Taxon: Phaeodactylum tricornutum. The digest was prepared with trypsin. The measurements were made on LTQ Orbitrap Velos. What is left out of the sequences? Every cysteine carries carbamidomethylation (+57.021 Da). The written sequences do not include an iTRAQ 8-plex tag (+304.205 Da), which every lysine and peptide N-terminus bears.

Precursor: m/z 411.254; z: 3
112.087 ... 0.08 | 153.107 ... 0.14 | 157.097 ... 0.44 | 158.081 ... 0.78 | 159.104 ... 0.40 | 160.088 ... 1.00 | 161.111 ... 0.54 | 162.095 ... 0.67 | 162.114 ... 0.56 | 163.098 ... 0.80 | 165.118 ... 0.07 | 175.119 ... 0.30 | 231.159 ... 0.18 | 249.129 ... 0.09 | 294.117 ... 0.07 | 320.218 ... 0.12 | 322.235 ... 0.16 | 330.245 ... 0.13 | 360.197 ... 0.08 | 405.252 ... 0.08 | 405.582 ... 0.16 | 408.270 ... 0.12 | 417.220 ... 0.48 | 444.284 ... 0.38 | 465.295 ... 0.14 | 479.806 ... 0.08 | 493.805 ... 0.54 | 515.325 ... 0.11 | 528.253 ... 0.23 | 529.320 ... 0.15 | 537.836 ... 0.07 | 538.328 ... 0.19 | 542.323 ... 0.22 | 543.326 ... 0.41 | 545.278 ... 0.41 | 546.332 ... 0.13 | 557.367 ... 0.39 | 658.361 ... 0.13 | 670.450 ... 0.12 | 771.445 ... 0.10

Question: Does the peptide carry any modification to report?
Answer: None to report.

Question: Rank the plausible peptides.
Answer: RLIQGGGAR, probability 0.99

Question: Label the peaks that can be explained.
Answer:
- y1, 175.12
- y4, 360.20
- y5, 417.22
- y6, 545.28
- y7, 658.36
- y8, 771.45
- b1 2+, 231.16
- b4 2+, 408.27
- b6 2+, 465.30
- b7 2+, 493.81
- b8 2+, 529.32
- y6-NH3, 528.25
- b2-NH3, 557.37
- b3-NH3, 670.45
- precursor-H2O 3+, 405.25
- precursor-NH3 3+, 405.58
- imm. R-NH3, 112.09

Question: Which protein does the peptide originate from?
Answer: Tyrosine--tRNA ligase (PTTT1_LOCUS12061, A0A8J9S1Q6), residues 440 to 448.

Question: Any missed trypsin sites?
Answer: Missed cleavages: 1; C-terminal to R1.

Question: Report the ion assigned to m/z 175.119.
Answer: m/z: 175.119 | Ion: y1 | Description: the last residue (R), charge 1+

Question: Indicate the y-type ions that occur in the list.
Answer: y1, y4, y5, y6, y7 and y8.